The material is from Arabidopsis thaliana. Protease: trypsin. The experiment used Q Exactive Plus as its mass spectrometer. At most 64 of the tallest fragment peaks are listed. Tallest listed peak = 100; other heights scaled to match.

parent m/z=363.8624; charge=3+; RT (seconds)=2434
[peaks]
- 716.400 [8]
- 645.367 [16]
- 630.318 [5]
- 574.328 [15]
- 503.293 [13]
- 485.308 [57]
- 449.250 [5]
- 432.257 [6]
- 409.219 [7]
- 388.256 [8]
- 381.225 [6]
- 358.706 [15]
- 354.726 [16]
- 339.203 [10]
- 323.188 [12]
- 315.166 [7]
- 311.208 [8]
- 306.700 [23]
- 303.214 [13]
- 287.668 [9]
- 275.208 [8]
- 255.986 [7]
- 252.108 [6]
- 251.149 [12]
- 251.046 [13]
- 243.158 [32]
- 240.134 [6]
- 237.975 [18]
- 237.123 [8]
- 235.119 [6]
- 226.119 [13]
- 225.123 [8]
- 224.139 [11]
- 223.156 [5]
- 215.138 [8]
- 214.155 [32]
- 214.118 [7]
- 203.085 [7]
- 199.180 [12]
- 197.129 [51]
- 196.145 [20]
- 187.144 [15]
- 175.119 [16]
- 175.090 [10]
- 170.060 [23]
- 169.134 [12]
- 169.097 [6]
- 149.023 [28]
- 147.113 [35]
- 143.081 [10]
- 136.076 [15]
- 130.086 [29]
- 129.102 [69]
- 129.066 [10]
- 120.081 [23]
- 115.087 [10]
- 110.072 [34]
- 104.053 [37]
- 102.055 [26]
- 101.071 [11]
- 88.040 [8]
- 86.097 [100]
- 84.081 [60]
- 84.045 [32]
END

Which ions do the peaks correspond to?
imm(E-H2O): 84.045
imm(K-NH3): 84.081
imm(L/I): 86.097
a1+: 102.055
imm(M): 104.053
y1+: 175.119
internal-AAA: 214.118
a2+: 215.138
b2-H2O+: 225.123
y5++: 287.668
y2+: 303.214
y6++: 323.188
y7++: 358.706
y3+: 432.257
y4+: 503.293
y5+: 574.328
y6+: 645.367
y7+: 716.400

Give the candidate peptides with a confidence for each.
ELMAAAAEKR - very strong, 99%

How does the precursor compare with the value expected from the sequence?
The theoretical value, m/z 363.8622, yields a relative error of +0.5 ppm.

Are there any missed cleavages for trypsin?
The missed-cleavage count is 1, with no cut after K9.

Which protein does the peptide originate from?
(thale cress) hypothetical protein (AT9943_LOCUS3133, A0A7G2E0N8), residues 57 to 66 (not unique: other genes encoding it, 4).